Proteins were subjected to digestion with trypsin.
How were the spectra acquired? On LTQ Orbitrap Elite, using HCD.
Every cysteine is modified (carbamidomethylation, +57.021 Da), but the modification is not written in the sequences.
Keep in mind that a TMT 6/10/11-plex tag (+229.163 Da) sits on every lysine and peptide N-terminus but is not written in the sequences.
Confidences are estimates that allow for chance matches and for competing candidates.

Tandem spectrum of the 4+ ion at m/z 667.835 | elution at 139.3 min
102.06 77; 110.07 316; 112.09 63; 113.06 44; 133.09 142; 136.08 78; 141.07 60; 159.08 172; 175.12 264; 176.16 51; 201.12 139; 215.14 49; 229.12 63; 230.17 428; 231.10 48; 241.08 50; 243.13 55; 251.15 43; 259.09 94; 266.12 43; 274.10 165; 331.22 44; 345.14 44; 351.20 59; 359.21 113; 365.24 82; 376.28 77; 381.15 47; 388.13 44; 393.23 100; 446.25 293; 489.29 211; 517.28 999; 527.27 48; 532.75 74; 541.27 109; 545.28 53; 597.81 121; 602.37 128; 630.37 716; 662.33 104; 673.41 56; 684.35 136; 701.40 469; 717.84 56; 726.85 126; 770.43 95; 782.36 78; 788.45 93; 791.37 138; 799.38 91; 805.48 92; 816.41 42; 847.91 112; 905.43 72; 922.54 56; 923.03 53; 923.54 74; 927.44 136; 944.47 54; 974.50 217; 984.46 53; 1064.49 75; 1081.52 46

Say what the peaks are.
175.12	y1
331.22	y2
351.20	y6++
816.41	y7
944.47	y8
1081.52	y9
541.27	y9++
597.81	y10++
662.33	y11++
726.85	y12++
791.37	y13++
847.91	y14++
905.43	y15++
359.21	b1
446.25	b2
517.28	b3
630.37	b4
701.40	b5
788.45	b6
974.50	b8
984.46	b16++
684.35	y6-NH3
799.38	y7-NH3
927.44	y8-NH3
1064.49	y9-NH3
532.75	y9-NH3++
717.84	y12-H2O++
782.36	y13-H2O++
770.43	b6-H2O
489.29	a3
602.37	a4
673.41	a5
141.07	SA-H2O internal
159.08	SA internal
201.12	DL-CO internal
215.14	LE-CO internal
229.12	DL internal
231.10	EE-CO internal
241.08	EE-H2O internal
243.13	LE internal
251.15	LH internal
259.09	EE internal
266.12	HQ internal
274.10	SAD internal
345.14	ASAD internal
381.15	HQD internal
388.13	EEE internal
102.06	immonium E
110.07	immonium H
112.09	immonium R-NH3
230.17	intact tag

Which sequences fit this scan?
1. ESALASADLEEELHQDQGQGRR	0.99

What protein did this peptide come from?
RNA-binding protein 34 (Rbm34, Q8C5L7), residues 124 to 145 (other genes whose proteins hold it: 1).

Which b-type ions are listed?
b1, b2, b3, b4, b5, b6, b8 and b16.

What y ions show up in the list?
y1, y2, y6, y7, y8, y9, y10, y11, y12, y13, y14 and y15.